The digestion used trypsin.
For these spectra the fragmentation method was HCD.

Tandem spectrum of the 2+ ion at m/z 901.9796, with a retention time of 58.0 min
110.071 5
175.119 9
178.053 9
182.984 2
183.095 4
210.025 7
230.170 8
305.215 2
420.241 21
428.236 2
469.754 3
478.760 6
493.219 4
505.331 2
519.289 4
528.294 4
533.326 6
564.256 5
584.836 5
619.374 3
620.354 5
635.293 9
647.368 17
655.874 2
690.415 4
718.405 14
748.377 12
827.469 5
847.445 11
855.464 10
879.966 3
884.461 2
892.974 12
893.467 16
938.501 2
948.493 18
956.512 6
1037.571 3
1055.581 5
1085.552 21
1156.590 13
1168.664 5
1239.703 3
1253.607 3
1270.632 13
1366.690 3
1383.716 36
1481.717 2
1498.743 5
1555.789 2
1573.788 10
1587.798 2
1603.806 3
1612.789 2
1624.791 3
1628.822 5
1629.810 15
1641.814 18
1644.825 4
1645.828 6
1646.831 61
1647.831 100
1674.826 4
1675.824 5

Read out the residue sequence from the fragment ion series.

With m/z 901.9796 and charge 2+, the precursor has a neutral mass of 1801.945 Da.

Take water plus a proton (19.018) as the start and read the y series from the C-terminus:
y1 175.119: +156.101 = R
y? 493.219: +318.100 = a gap (residues unknown)
y? 564.256: +71.037 = A
y? 635.293: +71.037 = A
y? 748.377: +113.084 = L/I
y? 847.445: +99.068 = V
y? 948.493: +101.048 = T
y? 1085.552: +137.059 = H
y? 1156.590: +71.038 = A
y? 1270.632: +114.042 = N
y? 1383.716: +113.084 = L/I
The whole peptide (MH+) lies 419.24 above the last y ion, matching D with the terminal +304.21

b ladder as read from the N-terminus, with a proton (1.007) as the base:
b1 420.241: +419.234 = D with the terminal +304.21
b2 533.326: +113.085 = L/I
b3 647.368: +114.042 = N
b4 718.405: +71.037 = A
b5 855.464: +137.059 = H
b6 956.512: +101.048 = T
b7 1055.581: +99.069 = V
b8 1168.664: +113.083 = L/I
b9 1239.703: +71.039 = A

So far the sequence reads [TMTpro]-DLNAHTVLAA[gap 318.100]R, with masses in place of the unread parts. L = Leu or Ile.

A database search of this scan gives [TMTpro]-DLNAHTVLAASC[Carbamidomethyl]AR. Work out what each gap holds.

The gap of 318.100 is SC[Carbamidomethyl]A, calculated 318.100.
Calculated mass 1801.943 Da; observed 1801.945 Da.

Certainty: 99%
Peak annotations: 1383.72 y13, 420.24 b1, 1085.55 y10, 948.49 y9, 647.37 b3, 893.47 prec-NH3++, 718.41 b4, 1156.59 y11, 1270.63 y12, 892.97 prec-H2O++, 748.38 y7, 847.45 y8, 855.46 b5, 635.29 y6, 175.12 y1, 533.33 b2, 956.51 b6, 584.84 b8++, 564.26 y5, 110.07 imm H, 1055.58 b7, 620.35 b9++, 827.47 a5, 1168.66 b8, 528.29 b7++, 519.29 b7-H2O++, 690.42 a4, 493.22 y4, 1239.70 b9, 1253.61 y12-NH3, 1037.57 b7-H2O, 1366.69 y13-NH3, 619.37 a3, 305.22 intact tag, 938.50 b6-H2O, 655.87 b10++, 505.33 a2